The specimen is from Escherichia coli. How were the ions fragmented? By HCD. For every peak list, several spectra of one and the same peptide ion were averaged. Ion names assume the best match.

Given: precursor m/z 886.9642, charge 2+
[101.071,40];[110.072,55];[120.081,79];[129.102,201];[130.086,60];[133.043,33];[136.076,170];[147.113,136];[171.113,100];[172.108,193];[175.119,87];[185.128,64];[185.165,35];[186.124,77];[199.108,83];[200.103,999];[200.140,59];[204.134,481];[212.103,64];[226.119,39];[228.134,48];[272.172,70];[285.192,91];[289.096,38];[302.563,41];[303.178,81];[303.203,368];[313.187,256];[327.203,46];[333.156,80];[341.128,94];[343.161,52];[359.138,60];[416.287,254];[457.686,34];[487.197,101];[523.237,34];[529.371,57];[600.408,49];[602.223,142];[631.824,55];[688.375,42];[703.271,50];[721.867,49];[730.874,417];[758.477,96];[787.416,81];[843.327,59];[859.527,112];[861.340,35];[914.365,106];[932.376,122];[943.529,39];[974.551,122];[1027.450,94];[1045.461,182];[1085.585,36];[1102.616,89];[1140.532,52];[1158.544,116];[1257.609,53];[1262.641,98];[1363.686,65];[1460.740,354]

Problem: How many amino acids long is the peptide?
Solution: The peptide is 17 residues long.

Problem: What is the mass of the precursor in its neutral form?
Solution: (m/z − 1.00728) × 2 = 1771.914 Da.

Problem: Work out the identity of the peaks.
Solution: 147.113 [y1 +K], 204.134 [y2 +G], 303.203 [y3 +V], 416.287 [y4 +I], 529.371 [y5 +I], 600.408 [y6 +A], 758.477 [y8 +GT], 859.527 [y9 +T], 974.551 [y10 +D], 1102.616 [y11 +Q], 1262.641 [y12 +C(cam)], 631.824 [y12(2+)], 1363.686 [y13 +T], 1460.740 [y14 +P], 730.874 [y14(2+)], 787.416 [y15(2+) +L], 200.103 [b2 +(carb)-GV], 313.187 [b3 +L], 129.102 [y1-H2O], 130.086 [y1-NH3], 186.124 [y2-H2O], 1085.585 [y11-NH3], 721.867 [y14-H2O(2+)], 172.108 [a2], 285.192 [a3], 171.113 [int(PT-CO)], 185.128 [int(AI)], 199.108 [int(PT)], 289.096 [int(C(cam)Q)], 341.128 [int(PTC(cam)-H2O)], 359.138 [int(PTC(cam))], 487.197 [int(PTC(cam)Q)], 602.223 [int(PTC(cam)QD)], 703.271 [int(PTC(cam)QDT)], 101.071 [imm(Q)], 133.043 [imm(C(cam))]

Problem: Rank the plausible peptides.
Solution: (carb)-GVLPTC(cam)QDTGTAIIVGK [99%]

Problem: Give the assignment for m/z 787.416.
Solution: That's y15(2+) at m/z 787.416, in other words the last 15 residues (LPTCQDTGTAIIVGK), charge 2+.

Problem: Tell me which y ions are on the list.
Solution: y1, y2, y3, y4, y5, y6, y8, y9, y10, y11, y12, y13, y14 and y15.